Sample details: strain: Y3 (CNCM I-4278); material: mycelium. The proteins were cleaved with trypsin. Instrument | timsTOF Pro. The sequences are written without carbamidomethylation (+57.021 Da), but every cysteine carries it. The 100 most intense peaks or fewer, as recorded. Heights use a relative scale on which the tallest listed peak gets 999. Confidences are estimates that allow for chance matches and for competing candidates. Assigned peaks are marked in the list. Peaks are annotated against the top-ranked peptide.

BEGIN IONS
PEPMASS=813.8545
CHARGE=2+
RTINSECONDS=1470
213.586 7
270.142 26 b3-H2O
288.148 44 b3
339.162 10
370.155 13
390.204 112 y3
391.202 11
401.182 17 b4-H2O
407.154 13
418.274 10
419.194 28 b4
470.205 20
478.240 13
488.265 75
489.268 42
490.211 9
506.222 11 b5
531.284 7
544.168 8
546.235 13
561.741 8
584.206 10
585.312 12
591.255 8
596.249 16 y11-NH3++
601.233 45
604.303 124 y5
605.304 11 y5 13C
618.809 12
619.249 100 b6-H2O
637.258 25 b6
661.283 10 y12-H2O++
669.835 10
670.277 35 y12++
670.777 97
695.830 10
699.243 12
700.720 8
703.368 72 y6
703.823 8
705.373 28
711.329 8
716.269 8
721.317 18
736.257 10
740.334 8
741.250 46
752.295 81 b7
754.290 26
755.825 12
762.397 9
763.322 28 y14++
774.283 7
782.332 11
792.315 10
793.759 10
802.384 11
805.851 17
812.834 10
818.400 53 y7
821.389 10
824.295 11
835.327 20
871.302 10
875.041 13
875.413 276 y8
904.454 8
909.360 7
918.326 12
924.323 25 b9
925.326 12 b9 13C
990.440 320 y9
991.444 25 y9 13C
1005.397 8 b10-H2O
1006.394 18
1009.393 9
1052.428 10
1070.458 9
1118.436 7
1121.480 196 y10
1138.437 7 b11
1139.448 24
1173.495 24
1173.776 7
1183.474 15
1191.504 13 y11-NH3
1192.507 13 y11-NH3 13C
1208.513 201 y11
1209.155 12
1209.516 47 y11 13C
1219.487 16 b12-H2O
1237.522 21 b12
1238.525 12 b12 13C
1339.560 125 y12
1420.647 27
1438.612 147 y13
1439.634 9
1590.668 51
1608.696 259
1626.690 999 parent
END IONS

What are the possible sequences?
TSVMSMDGDVDVSQR
How sure: 0.99

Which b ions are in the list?
b3, b4, b5, b6, b7, b9, b11 and b12.

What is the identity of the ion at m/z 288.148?
Assignment for m/z 288.148: b3, i.e. the first 3 residues (TSV), charge 1+.